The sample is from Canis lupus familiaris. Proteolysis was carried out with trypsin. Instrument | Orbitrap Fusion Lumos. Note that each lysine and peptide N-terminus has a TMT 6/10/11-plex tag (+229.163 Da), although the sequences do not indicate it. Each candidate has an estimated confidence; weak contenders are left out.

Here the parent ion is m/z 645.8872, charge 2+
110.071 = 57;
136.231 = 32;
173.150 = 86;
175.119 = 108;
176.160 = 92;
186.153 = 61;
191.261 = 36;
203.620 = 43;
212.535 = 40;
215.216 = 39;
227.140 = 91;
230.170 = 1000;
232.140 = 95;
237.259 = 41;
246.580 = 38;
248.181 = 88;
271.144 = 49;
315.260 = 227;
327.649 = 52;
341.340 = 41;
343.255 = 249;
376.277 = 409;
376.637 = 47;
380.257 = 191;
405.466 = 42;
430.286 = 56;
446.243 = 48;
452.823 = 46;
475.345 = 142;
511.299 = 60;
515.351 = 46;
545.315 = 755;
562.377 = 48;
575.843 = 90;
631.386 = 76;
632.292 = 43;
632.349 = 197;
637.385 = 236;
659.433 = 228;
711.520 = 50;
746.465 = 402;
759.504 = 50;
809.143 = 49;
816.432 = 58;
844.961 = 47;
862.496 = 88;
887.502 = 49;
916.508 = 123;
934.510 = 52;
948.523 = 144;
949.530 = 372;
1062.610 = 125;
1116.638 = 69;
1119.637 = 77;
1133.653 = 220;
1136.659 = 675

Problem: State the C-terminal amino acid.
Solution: The residue is lysine (K).

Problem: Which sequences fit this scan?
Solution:
#1 LSDSPSVK (high)

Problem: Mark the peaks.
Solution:
230.170: tag ion
545.315: b3
376.277: y1
746.465: y5
343.255: b1
659.433: y4
315.260: a1
632.349: b4
948.523: y7
475.345: y2
816.432: b6
430.286: b2
562.377: y3

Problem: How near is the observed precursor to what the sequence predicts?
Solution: Calc. m/z 645.8871, error +0.1 ppm.

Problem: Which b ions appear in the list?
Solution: b1, b2, b3, b4 and b6.

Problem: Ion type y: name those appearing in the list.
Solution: y1, y2, y3, y4, y5 and y7.

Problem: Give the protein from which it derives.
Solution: Polymerase delta-interacting protein 3 (POLDIP3, A0A8C0RSY8), residues 365 to 372.